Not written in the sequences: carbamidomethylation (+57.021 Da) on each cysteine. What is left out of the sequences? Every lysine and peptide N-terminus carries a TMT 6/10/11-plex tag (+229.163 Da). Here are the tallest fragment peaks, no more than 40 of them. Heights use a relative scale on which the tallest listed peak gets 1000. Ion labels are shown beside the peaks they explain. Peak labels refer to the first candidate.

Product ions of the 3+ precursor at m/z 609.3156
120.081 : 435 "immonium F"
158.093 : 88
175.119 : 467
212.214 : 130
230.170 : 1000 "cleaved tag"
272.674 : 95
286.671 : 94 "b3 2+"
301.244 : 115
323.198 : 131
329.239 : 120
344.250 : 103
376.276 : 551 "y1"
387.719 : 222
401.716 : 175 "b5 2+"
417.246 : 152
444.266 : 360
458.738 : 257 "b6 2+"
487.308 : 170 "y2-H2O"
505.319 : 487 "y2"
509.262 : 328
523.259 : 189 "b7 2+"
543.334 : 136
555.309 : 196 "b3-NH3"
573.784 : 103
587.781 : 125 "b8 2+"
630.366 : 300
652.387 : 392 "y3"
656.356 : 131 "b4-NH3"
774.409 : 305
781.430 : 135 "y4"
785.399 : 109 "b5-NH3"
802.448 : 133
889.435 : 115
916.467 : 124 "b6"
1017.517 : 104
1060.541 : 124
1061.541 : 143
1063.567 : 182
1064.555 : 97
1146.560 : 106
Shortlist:
  RGETENEEFEK, firm
Mods: only the fixed ones
Chemical formula: C72[13C]8H126N18[15N]2O28
Monoisotopic mass: 1824.9260 Da
Precursor mass error: -0.5 ppm
Cleavages seen: 7 of 10
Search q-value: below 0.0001
Organism: Mus musculus
Neutral mass: 1824.925 Da
Stretches of unproven order: R1-E3, T4-E5

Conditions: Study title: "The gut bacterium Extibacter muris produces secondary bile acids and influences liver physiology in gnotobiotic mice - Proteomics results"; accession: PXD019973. This sample is of Mus musculus origin. Sample details: material: liver. Protease: trypsin. The mass spectrometer was Q Exactive HF.